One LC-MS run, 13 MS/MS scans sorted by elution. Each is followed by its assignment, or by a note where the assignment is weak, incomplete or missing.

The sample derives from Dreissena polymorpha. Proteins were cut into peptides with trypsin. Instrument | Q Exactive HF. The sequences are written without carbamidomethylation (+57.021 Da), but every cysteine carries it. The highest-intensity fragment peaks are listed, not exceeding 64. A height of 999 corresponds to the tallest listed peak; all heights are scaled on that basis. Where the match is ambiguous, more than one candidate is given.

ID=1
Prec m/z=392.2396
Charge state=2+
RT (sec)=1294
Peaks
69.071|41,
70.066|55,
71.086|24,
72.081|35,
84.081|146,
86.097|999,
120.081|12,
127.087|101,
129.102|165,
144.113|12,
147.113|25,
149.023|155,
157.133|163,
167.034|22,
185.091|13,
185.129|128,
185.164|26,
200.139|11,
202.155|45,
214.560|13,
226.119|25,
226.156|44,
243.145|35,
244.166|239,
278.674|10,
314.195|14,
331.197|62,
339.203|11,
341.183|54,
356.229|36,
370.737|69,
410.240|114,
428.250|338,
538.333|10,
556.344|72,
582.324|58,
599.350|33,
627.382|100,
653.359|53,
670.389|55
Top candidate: IAK(carb)PSPK
Conf.: likely
Other possibilities: (carb)-IAKPSPK [unlikely]
Species: Dreissena polymorpha
Identified fragments for the first candidate:
* 70.066 = imm. P
* 84.081 = imm. K-NH3
* 86.097 = imm. L/I
* 129.102 = y_1-H2O
* 147.113 = y_1
* 157.133 = a_2
* 185.091 = internal PS
* 185.129 = b_2
* 226.156 = y_2-H2O
* 243.145 = internal AK(carb)
* 244.166 = y_2
* 331.197 = y_3
* 339.203 = b_3-NH3
* 356.229 = b_3
* 410.240 = y_4-H2O
* 428.250 = y_4
* 582.324 = y_5-NH3
* 599.350 = y_5
* 653.359 = y_6-NH3
* 670.389 = y_6

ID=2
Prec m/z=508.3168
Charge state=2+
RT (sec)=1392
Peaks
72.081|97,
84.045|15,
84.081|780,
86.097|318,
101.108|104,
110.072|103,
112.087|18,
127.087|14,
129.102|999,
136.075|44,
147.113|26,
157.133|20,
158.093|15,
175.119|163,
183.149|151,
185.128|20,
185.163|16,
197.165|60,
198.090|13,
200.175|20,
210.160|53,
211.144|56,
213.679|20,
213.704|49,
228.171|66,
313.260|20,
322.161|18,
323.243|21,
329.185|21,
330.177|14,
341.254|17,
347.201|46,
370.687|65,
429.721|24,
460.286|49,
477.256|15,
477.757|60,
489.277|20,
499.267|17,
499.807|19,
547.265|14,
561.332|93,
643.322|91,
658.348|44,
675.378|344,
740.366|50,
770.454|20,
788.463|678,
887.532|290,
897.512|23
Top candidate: KVINTLTAR
Conf.: likely
Identified fragments:
* 72.081 = imm. V
* 84.081 = imm. K-NH3
* 86.097 = imm. L/I
* 101.108 = a_1
* 112.087 = imm. R-NH3
* 158.093 = y_1-NH3
* 175.119 = y_1
* 200.175 = a_2
* 210.160 = b_2-H2O
* 211.144 = b_2-NH3
* 228.171 = b_2
* 313.260 = a_3
* 323.243 = b_3-H2O
* 329.185 = y_6-H2O²⁺
* 330.177 = y_3-NH3
* 341.254 = b_3
* 347.201 = y_3
* 460.286 = y_4
* 499.807 = prec-NH3²⁺
* 561.332 = y_5
* 658.348 = y_6-NH3
* 675.378 = y_6
* 770.454 = y_7-H2O
* 788.463 = y_7
* 887.532 = y_8

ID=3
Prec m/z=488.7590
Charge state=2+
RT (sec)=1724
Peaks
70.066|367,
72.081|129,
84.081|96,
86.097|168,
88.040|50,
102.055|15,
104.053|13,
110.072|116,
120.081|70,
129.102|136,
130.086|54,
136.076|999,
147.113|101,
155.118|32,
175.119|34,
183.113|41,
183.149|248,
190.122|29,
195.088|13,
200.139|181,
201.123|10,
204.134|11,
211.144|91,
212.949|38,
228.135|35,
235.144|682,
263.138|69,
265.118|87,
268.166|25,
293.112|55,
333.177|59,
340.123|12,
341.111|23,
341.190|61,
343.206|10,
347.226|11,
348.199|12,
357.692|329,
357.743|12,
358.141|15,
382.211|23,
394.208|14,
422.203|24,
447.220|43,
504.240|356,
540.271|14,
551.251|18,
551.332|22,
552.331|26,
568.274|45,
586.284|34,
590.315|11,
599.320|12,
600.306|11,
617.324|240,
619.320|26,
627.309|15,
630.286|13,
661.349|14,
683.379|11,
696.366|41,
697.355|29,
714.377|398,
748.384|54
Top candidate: NLSAENLSK as its M+1 isotope
Conf.: possible
Identified fragments:
* 84.081 = imm. K-NH3
* 86.097 = imm. L/I
* 102.055 = imm. E
* 129.102 = y_1-H2O
* 130.086 = y_1-NH3
* 147.113 = y_1
* 200.139 = a_2
* 228.135 = b_2
* 347.226 = y_3
* 590.315 = y_5
* 661.349 = y_6
* 748.384 = y_7

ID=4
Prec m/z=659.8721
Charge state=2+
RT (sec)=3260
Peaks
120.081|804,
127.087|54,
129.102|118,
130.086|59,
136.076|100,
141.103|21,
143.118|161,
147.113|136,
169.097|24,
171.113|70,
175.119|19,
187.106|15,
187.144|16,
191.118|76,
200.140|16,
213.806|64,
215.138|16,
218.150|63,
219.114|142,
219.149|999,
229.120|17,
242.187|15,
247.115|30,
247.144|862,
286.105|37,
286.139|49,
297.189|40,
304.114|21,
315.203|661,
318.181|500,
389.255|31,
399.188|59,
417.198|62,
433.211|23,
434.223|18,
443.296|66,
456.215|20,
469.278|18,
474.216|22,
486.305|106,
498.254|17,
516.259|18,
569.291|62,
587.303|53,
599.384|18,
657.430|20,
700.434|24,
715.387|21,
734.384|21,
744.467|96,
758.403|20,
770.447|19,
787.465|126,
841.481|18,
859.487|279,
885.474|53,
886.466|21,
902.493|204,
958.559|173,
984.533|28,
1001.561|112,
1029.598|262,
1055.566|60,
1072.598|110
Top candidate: VFAVDSTLK(carb)PAK
Conf.: probable
Precursor mass error: +0.3 ppm; Intensity explained: 78%; Bonds covered: 10 of 11; Species: Dreissena polymorpha
Identified fragments:
* 120.081 = imm. F
* 129.102 = y_1-H2O
* 130.086 = y_1-NH3
* 141.103 = internal PA-CO
* 143.118 = internal AV-CO
* 147.113 = y_1
* 169.097 = internal PA
* 171.113 = internal AV
* 187.144 = internal TL-CO
* 191.118 = internal FA-CO
* 200.140 = y_2-H2O
* 215.138 = internal TL
* 218.150 = y_2
* 219.114 = internal FA
* 219.149 = a_2
* 247.144 = b_2
* 286.105 = internal DST-H2O
* 286.139 = internal AVD
* 297.189 = y_3-H2O
* 304.114 = internal DST
* 315.203 = y_3
* 318.181 = b_3
* 417.198 = internal DSTL
* 433.211 = internal FAVD
* 469.278 = y_4-NH3
* 486.305 = y_4
* 599.384 = y_5
* 700.434 = y_6
* 770.447 = y_7-NH3
* 787.465 = y_7
* 885.474 = y_8-NH3
* 902.493 = y_8
* 984.533 = y_9-NH3
* 1001.561 = y_9
* 1055.566 = y_10-NH3
* 1072.598 = y_10

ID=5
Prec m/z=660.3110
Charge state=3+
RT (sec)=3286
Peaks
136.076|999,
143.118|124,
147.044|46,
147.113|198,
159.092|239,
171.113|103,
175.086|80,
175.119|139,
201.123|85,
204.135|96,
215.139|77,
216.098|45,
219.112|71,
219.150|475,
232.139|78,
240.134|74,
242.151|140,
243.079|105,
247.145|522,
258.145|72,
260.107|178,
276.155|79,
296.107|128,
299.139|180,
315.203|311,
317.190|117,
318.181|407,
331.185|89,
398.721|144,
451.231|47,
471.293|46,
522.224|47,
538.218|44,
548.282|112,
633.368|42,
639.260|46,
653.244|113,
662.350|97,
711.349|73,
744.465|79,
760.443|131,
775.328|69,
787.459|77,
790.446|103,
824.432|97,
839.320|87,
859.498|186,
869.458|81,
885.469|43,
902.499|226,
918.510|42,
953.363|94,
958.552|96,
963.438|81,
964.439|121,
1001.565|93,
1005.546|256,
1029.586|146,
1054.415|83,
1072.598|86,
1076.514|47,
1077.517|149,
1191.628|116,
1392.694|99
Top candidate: VCYYSNWSQYRPGIGK as its M+1 isotope
Conf.: possible
Other possibilities: VCYYSN(deam)WSQYRPGIGK [possible]
Identified fragments for the first candidate:
* 136.076 = imm. Y
* 147.113 = y_1
* 159.092 = imm. W
* 204.135 = y_2
* 260.107 = b_2
* 471.293 = y_5
* 918.510 = y_8
* 1005.546 = y_9
* 1191.628 = y_10
* 1392.694 = y_12

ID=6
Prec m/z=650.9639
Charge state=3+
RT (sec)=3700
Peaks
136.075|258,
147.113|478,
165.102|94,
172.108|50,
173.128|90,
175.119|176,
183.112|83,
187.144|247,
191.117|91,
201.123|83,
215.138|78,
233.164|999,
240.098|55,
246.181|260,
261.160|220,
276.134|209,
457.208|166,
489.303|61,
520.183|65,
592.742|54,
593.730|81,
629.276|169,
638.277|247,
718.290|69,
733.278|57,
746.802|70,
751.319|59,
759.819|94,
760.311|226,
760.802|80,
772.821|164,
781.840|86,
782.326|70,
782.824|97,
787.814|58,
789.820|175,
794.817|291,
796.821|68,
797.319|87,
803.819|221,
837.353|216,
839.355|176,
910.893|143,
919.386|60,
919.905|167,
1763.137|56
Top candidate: IFQATDGGIENDYGSVVK with a calcium ion in place of two protons (+37.947 Da) (unlocalised)
Conf.: possible
Identified fragments:
* 136.075 = imm. Y
* 147.113 = y_1
* 173.128 = y_3²⁺
* 233.164 = a_2
* 246.181 = y_2
* 261.160 = b_2
* 276.134 = internal FQ
* 489.303 = y_5
* 629.276 = y_12-H2O²⁺
* 638.277 = y_12²⁺
* 772.821 = y_15-H2O²⁺
* 781.840 = y_15²⁺
* 837.353 = y_16-NH3²⁺
* 910.893 = y_17-NH3²⁺
* 919.386 = y_8

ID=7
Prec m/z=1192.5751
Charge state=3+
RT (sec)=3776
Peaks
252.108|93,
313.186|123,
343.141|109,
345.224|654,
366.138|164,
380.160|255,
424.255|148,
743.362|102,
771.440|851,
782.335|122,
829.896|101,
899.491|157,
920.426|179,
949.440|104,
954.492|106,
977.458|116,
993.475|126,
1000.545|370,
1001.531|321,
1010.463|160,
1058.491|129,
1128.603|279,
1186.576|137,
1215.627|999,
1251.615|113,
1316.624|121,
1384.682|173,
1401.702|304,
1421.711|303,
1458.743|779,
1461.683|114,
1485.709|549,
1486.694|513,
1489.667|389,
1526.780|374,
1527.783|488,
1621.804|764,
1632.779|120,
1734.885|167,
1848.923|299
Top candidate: ALQGENGEFKHYDVHNLYGWSQTQPTLDAVR as its M+2 isotope
Conf.: probable
Other possibilities: ALQGEN(deam)GEFKHYDVHNLYGWSQTQPTLDAVR as its M+1 isotope [unlikely]
Intensity explained: 61%; Bonds covered: 13 of 30; Species: Dreissena polymorpha
Identified fragments for the first candidate:
* 252.108 = internal HN
* 313.186 = b_3
* 345.224 = y_3
* 771.440 = y_7
* 782.335 = b_8-NH3
* 899.491 = y_8
* 920.426 = b_16²⁺
* 1000.545 = y_9
* 1058.491 = b_18²⁺
* 1128.603 = y_10
* 1215.627 = y_11
* 1384.682 = y_12-NH3
* 1401.702 = y_12
* 1458.743 = y_13
* 1461.683 = a_13
* 1489.667 = b_13
* 1621.804 = y_14
* 1734.885 = y_15
* 1848.923 = y_16

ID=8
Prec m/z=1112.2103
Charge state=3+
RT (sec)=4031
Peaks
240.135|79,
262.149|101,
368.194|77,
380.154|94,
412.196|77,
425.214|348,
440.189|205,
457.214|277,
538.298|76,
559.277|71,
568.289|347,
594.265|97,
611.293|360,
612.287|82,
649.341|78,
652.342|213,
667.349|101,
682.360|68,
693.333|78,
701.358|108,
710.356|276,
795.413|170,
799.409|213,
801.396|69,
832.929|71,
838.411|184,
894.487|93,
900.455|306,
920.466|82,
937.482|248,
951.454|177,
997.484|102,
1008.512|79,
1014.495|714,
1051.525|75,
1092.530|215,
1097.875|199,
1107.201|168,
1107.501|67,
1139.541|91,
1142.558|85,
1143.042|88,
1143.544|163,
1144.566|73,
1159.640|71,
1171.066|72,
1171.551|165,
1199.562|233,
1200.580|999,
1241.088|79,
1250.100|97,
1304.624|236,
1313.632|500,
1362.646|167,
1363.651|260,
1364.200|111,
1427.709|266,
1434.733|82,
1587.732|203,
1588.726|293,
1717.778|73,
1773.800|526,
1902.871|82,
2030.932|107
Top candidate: TGGSHK(carb)VQVGGPGVEKGECNLWNTFNIYSR
Conf.: probable
Precursor mass error: +4.2 ppm; Intensity explained: 62%; Bonds covered: 20 of 29; Species: Dreissena polymorpha
Identified fragments:
* 262.149 = y_2
* 412.196 = a_5
* 425.214 = y_3
* 440.189 = b_5
* 538.298 = y_4
* 594.265 = b_6-NH3
* 611.293 = b_6
* 652.342 = y_5
* 682.360 = a_7
* 693.333 = b_7-NH3
* 710.356 = b_7
* 799.409 = y_6
* 801.396 = b_17-NH3²⁺
* 838.411 = b_8
* 900.455 = y_7
* 920.466 = b_9-NH3
* 937.482 = b_9
* 951.454 = y_15²⁺
* 997.484 = y_8-NH3
* 1014.495 = y_8
* 1051.525 = b_11
* 1171.066 = y_20²⁺
* 1199.562 = y_21²⁺
* 1200.580 = y_9
* 1304.624 = y_23-NH3²⁺
* 1362.646 = y_24²⁺
* 1427.709 = y_11
* 1587.732 = y_12
* 1588.726 = y_12 M+1
* 1773.800 = y_14
* 2030.932 = y_16

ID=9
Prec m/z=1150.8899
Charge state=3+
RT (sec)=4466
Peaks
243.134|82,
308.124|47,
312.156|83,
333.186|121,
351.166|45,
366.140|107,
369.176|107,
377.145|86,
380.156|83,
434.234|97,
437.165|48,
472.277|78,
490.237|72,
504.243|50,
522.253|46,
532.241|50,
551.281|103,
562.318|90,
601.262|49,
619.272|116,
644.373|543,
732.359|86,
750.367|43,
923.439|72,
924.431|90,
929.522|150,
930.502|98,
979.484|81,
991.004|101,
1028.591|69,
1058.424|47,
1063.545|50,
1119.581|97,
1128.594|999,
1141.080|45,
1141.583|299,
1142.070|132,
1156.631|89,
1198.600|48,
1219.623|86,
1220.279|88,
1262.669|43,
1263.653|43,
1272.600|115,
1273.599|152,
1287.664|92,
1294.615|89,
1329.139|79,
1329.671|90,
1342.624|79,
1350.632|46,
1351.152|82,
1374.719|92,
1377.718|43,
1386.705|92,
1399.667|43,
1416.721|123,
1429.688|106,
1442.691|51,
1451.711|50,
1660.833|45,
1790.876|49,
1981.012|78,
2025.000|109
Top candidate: unidentified

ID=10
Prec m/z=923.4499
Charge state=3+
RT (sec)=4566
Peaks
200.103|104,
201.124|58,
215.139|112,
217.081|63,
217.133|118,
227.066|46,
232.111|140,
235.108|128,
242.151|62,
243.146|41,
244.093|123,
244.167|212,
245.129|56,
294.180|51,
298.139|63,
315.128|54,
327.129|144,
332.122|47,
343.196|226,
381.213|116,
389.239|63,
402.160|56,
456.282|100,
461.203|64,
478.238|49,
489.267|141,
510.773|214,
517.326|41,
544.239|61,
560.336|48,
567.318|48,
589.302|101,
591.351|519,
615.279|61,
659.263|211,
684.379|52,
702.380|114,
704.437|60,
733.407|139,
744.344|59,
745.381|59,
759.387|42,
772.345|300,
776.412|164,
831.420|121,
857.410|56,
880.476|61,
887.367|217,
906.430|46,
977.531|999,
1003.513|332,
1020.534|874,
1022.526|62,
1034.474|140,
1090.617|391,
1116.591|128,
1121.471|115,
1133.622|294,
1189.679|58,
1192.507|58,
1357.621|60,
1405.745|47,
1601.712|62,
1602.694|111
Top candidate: no confident match

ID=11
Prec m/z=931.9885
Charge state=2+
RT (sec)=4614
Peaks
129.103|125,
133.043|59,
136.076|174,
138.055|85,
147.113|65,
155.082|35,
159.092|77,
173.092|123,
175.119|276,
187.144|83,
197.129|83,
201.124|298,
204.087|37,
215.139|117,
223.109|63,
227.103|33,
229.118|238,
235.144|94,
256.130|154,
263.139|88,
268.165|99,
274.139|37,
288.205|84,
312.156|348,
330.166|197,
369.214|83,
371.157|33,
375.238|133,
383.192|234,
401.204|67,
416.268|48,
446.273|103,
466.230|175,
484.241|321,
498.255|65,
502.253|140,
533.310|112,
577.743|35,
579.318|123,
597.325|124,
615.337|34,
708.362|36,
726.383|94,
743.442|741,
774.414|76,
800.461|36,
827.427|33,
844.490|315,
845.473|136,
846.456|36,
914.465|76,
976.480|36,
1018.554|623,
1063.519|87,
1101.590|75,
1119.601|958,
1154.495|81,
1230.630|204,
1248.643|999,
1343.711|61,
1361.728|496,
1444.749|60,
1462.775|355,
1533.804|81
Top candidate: DLTATLETSSTPISAS(fo)LK
Conf.: possible
Other possibilities: DLTATLETSSTPIS(fo)ASLK [possible]
Species: Dreissena polymorpha
Identified fragments for the first candidate:
* 129.103 = y_1-H2O
* 147.113 = y_1
* 155.082 = internal TA-H2O
* 173.092 = internal TA
* 187.144 = internal LT-CO
* 197.129 = internal LT-H2O
* 201.124 = a_2
* 215.139 = internal LT
* 229.118 = b_2
* 256.130 = internal TAT-H2O
* 274.139 = internal TAT
* 312.156 = b_3-H2O
* 330.166 = b_3
* 369.214 = internal PISA
* 383.192 = b_4-H2O
* 401.204 = b_4
* 484.241 = b_5-H2O
* 502.253 = b_5
* 597.325 = b_6-H2O
* 615.337 = b_6
* 726.383 = b_7-H2O
* 743.442 = y_7
* 827.427 = b_8-H2O
* 844.490 = y_8
* 914.465 = y_9-NH3
* 1018.554 = y_10
* 1101.590 = y_11-H2O
* 1119.601 = y_11
* 1230.630 = y_12-H2O
* 1248.643 = y_12
* 1343.711 = y_13-H2O
* 1361.728 = y_13
* 1444.749 = y_14-H2O
* 1462.775 = y_14
* 1533.804 = y_15

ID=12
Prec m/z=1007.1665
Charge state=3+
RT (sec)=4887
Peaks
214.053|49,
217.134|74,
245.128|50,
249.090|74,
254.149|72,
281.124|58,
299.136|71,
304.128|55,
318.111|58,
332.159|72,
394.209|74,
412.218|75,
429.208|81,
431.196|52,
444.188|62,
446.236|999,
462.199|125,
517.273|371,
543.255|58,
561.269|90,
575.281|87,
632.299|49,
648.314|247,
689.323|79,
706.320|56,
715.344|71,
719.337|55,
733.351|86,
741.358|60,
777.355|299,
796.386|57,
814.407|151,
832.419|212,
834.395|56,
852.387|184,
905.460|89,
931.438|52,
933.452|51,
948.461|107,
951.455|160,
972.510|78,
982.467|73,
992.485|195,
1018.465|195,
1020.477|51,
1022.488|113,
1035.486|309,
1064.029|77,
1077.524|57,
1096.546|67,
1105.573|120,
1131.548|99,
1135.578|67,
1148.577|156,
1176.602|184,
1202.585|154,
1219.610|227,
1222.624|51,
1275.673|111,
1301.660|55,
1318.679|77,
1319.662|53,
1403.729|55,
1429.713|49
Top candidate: unknown

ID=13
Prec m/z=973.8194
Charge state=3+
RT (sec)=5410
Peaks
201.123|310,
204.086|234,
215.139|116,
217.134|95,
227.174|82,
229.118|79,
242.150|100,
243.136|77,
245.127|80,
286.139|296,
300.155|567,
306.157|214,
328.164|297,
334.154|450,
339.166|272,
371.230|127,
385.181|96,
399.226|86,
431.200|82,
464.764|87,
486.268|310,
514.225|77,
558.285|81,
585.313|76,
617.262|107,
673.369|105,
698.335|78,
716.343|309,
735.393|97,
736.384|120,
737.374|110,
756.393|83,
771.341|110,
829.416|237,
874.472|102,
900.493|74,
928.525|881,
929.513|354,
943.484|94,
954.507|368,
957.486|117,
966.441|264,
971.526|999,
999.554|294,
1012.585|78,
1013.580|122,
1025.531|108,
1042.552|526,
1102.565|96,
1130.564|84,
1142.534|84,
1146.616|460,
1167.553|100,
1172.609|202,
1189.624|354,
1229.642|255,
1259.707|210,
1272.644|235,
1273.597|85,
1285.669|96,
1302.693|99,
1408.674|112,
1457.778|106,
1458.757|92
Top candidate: VADIADMLQEEGPFTLFAPTNEALK(carb)R
Conf.: possible
Identified fragments:
* 286.139 = b_3
* 300.155 = internal ADI
* 371.230 = a_4
* 399.226 = b_4
* 486.268 = y_8²⁺
* 756.393 = y_6-NH3
* 829.416 = b_8
* 874.472 = y_7
* 954.507 = y_8-NH3
* 957.486 = b_9
* 971.526 = y_8
* 1025.531 = y_9-NH3
* 1042.552 = y_9
* 1102.565 = y_19²⁺
* 1172.609 = y_10-NH3
* 1189.624 = y_10
* 1285.669 = y_11-NH3
* 1302.693 = y_11